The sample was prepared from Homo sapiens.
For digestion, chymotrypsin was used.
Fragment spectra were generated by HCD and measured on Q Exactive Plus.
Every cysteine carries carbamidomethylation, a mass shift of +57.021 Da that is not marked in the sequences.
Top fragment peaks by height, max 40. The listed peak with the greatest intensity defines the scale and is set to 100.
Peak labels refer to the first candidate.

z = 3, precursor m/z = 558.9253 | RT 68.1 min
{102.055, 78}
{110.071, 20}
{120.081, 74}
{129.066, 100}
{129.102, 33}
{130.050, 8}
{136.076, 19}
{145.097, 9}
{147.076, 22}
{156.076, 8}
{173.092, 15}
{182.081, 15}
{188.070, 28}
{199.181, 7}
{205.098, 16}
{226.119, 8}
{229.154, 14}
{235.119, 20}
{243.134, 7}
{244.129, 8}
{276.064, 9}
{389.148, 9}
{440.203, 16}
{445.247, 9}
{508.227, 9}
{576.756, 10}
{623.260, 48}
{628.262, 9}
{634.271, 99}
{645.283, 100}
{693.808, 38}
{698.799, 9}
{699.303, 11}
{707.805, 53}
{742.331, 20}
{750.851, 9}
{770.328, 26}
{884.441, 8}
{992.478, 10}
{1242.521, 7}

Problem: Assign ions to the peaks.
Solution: 173.092 (b2 +AT) | 645.283 (b6) | 742.331 (b7 +P) | 440.203 (b8^2 +H) | 992.478 (b9 +L) | 576.756 (b10^2 +C) | 634.271 (b11^2 +D) | 707.805 (b12^2 +F) | 130.050 (y1-H2O) | 243.134 (y2-H2O) | 628.262 (b6-NH3) | 698.799 (b12-H2O^2) | 145.097 (a2) | 235.119 (internal PH) | 244.129 (internal DK) | 276.064 (internal CD) | 389.148 (internal LCD) | 623.260 (internal PHLCD) | 770.328 (internal PHLCDF) | 102.055 (immonium E) | 110.071 (immonium H) | 120.081 (immonium F) | 699.303 (b12-H2O^2 M+1)

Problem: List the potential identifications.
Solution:
* ATDKNDPHLCDFIE (confidence 90%)

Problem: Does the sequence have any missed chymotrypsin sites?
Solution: Missed sites: 2, after L9 and F12.

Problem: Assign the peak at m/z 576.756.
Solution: m/z 576.756, ion b10^2, the first 10 residues (ATDKNDPHLC), charge 2+.